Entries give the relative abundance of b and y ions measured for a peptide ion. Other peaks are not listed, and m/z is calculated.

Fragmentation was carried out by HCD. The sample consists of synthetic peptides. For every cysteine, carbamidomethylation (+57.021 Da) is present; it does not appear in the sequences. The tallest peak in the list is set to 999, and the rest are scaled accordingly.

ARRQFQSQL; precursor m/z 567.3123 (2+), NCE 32
132.102 125 y1
260.160 250 y2
330.190 250 b5^2
347.193 125 y3
384.247 250 b3
394.220 375 b6^2
437.736 624 b7^2
501.765 999 b8^2
659.374 250 b5
906.479 250 y7

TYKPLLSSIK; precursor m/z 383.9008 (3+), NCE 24
147.113 160 y1
217.634 60 y4^2
260.197 100 y2
265.118 90 b2
274.176 40 y5^2
302.179 30 b5^2
347.229 150 y3
358.721 20 b6^2
379.245 100 y7^2
393.213 20 b3
434.261 999 y4
443.292 340 y8^2
490.266 30 b4
502.295 10 b9^2
524.824 140 y9^2
547.345 320 y5
603.350 420 b5
660.429 50 y6
716.434 40 b6
757.482 569 y7
890.498 10 b8

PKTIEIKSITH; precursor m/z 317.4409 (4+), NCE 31
129.066 40 y2^2
156.077 999 y1
185.608 10 y3^2
226.155 250 b2
229.124 20 y4^2
257.124 669 y2
285.168 20 b5^2
293.171 50 y5^2
327.203 150 b3
349.713 50 y6^2
370.208 130 y3
371.229 40 b10^3
457.241 360 y4
569.329 70 b5
585.336 190 y5
682.413 30 b6
698.420 20 y6
827.462 20 y7

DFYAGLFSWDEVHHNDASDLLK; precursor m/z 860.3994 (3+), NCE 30
147.113 150 y1
260.197 200 y2
263.103 999 b2
373.281 190 y3
426.166 480 b3
497.203 40 b4
506.757 30 y9^2
554.225 160 b5
575.286 30 y10^2
646.377 190 y6
667.309 90 b6
689.341 130 y12^2
746.855 150 y13^2
761.404 40 y7
839.895 220 y14^2
875.447 190 y8
883.411 480 y15^2
956.945 829 y16^2
1012.506 310 y9
1013.487 330 y17^2
1041.998 749 y18^2
1077.516 589 y19^2
1149.565 350 y10
1159.048 210 y20^2
1248.633 50 y11
1377.676 50 y12
1492.703 90 y13